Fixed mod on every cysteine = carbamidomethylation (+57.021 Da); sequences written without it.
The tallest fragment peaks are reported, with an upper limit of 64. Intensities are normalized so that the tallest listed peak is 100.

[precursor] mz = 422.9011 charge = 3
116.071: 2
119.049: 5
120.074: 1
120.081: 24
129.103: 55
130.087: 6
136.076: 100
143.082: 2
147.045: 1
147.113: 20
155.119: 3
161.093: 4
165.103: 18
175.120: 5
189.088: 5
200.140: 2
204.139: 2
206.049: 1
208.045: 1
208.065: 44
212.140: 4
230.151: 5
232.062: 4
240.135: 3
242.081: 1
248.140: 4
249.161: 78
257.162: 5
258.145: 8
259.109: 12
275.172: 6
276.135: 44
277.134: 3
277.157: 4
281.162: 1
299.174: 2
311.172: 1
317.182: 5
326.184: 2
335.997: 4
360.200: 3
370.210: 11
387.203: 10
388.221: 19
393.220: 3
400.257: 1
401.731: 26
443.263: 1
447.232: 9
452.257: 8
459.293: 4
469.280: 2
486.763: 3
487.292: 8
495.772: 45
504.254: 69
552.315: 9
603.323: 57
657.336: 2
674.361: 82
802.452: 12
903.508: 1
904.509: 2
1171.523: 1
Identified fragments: y_1 (175.120), y_3 (360.200), y_4 (447.232), y_5 (504.254), y_6 (603.323), y_7 (674.361), y_8 (802.452), y_8^2 (401.731), y_9 (903.508), y_9^2 (452.257), y_10^2 (495.772), y_11^2 (552.315), b_2 (277.157), y_7-NH3 (657.336), y_8-NH3^2 (393.220), y_10-H2O^2 (486.763), a_2 (249.161), int ST-CO (161.093), int ST (189.088), int KA (200.140), int TK-H2O (212.140), int TK (230.151), int STK-H2O (299.174), int STK (317.182), int STKA (388.221), int TKAV (400.257), immonium Y (136.076)
Assignment: YISTKAVGSNAR
Probability correct: 0.99
Calculated mass: 1265.6728 Da; Precursor mass error: +6.8 ppm; Bonds covered: 10 of 11; Protein: Protein-glutamine gamma-glutamyltransferase E (TGM3, Q08188); Position in protein: 422-433; Taxon: Homo sapiens; Order not shown by the fragments: N10-A11

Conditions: Species of origin: Homo sapiens. The protease here was trypsin. The data were collected using HCD fragmentation.